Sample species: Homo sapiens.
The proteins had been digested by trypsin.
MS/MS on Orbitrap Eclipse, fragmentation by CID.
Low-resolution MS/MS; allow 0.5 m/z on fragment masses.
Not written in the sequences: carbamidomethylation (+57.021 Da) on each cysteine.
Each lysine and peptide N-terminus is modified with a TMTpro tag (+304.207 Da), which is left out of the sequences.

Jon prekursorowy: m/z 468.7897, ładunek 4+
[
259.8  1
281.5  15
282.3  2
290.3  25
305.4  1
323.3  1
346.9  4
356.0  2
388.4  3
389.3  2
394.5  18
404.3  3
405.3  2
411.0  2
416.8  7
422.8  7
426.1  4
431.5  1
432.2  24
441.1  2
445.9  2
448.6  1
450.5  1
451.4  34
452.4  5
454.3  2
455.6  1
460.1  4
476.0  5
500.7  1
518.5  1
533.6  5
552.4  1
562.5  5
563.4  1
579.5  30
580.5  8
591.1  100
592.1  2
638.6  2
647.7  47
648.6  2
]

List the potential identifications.
VNKDDIQK [99%]

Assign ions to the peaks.
b5^2+ = 591.1 | b6^2+ = 647.7 | y1 = 451.4 | y2 = 579.5 | y2^2+ = 290.3 | y2 13C = 580.5 | b3^2+ = 476.0 | y1 13C = 452.4 | y2-NH3 = 562.5 | b4^2+ = 533.6 | y3^2+ = 346.9 | y2-NH3 13C = 563.4